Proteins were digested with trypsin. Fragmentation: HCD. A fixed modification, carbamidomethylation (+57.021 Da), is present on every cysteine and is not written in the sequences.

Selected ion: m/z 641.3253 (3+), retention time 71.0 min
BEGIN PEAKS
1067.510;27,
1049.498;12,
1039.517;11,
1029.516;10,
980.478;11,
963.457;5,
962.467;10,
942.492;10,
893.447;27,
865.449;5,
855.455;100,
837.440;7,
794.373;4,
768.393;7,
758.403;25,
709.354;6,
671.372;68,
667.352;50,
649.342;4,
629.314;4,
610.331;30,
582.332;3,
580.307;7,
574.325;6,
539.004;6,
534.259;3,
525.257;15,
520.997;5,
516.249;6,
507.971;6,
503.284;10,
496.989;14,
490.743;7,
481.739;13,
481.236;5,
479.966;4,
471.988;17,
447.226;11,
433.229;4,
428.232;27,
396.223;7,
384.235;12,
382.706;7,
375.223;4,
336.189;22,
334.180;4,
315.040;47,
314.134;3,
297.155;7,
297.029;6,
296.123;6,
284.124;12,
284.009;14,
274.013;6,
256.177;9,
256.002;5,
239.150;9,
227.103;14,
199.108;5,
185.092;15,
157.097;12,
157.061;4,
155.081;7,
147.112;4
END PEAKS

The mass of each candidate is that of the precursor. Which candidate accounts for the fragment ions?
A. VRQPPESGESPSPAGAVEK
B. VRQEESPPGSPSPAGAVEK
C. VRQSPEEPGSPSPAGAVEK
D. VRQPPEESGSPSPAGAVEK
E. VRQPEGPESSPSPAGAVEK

E fits best. Count the b and y ions that match: 16 for A, 16 for B, 16 for C, 16 for D and 23 for E.

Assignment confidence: confident, 99%
Matched peaks:
855.455 y9
671.372 y7
667.352 b6
610.331 b5
893.447 b8
428.232 y9^2
1067.510 b10
758.403 y8
336.189 y7^2
525.257 b10-H2O^2
185.092 int. SP
227.103 int. PE
481.739 b9-H2O^2
384.235 b3
1049.498 b10-H2O
157.097 int. SP-CO
284.124 int. PEG
980.478 b9
447.226 b8^2
1039.517 a10
962.467 b9-H2O
942.492 y10
1029.516 y11
503.284 y5
239.150 b2-NH3
256.177 b2
297.155 b5-NH3^2
382.706 b7^2
396.223 int. PAGAV
155.081 int. GP
837.440 y9-H2O
490.743 b9^2
574.325 y6
296.123 int. PES-H2O
199.108 int. PE-CO
963.457 b9-NH3
865.449 a8
334.180 b6^2
375.223 y3
147.112 y1
649.342 b6-H2O
534.259 b10^2
582.332 a5
314.134 int. PES